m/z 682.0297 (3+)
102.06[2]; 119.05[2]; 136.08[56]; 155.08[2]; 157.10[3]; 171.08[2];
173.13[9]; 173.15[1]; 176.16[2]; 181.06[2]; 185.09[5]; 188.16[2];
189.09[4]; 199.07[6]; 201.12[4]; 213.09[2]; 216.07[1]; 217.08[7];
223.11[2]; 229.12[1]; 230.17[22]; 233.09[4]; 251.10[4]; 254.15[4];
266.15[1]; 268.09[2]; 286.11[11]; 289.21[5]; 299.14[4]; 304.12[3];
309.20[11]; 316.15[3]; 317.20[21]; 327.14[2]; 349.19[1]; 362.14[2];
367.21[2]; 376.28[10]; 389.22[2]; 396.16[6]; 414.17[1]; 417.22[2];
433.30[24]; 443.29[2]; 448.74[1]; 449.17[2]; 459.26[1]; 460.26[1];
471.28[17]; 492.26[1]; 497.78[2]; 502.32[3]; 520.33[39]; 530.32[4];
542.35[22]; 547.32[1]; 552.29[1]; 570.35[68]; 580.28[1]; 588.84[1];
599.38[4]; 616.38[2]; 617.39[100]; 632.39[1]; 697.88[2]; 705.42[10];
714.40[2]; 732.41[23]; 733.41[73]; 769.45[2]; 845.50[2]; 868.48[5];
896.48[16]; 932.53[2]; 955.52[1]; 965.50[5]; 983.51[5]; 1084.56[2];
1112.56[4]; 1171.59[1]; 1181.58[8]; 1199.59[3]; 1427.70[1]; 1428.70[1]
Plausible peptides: {"[TMT6plex]-SPGVYYSESIDPSGK[TMT6plex]": 0.99}
Modifications: a TMT 6/10/11-plex tag on the N-terminus and a TMT 6/10/11-plex tag on K15; Theoretical neutral mass: 2043.0566 Da; Cleavages seen: 13 of 14; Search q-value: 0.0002; Source protein: DNA-directed RNA polymerase subunit beta (rpoB, B8G1V8); Precursor neutral mass: 2043.067 Da; Residues whose order the peaks leave open: P2-G3
Fragment assignments:
102.06  immonium E
136.08  immonium Y
155.08  PG internal
157.10  GV internal
173.13  SI-CO internal
185.09  PS internal
189.09  SE-CO internal
199.07  SE-H2O internal
201.12  SI internal
213.09  DP internal
217.08  SE internal
223.11  YS-CO internal
229.12  ID internal
230.17  intact tag
233.09  YS-H2O internal
251.10  YS internal
254.15  PGV internal
286.11  SES-H2O internal
289.21  a1
299.14  YY-CO internal
304.12  SES internal
309.20  y4^2
316.15  SID internal
317.20  b1
327.14  YY internal
376.28  y1
396.16  YYS-H2O internal
414.17  YYS internal
417.22  PGVY internal
433.30  y2
443.29  a3
471.28  b3
502.32  y3-H2O
520.33  y3
542.35  a4
570.35  b4
580.28  PGVYY internal
599.38  y4-H2O
617.39  y4
705.42  a5
714.40  y5-H2O
732.41  y5
733.41  b5
845.50  y6
868.48  a6
896.48  b6
932.53  y7
955.52  a7
965.50  b7-H2O
983.51  b7
1084.56  a8
1112.56  b8
1171.59  a9
1181.58  b9-H2O
1199.59  b9
1427.70  b11
1428.70  b11+i

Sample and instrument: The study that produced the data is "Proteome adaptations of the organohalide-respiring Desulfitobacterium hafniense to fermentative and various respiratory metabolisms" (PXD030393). Sample organism: Desulfitobacterium hafniense DCB-2. Sample conditions: strain: DCB-2; material: cells; extract: OFF-Gel peptide fraction; fraction: 02. The peptides result from digestion with trypsin. Fragmentation by HCD; spectra measured on Orbitrap Fusion Lumos.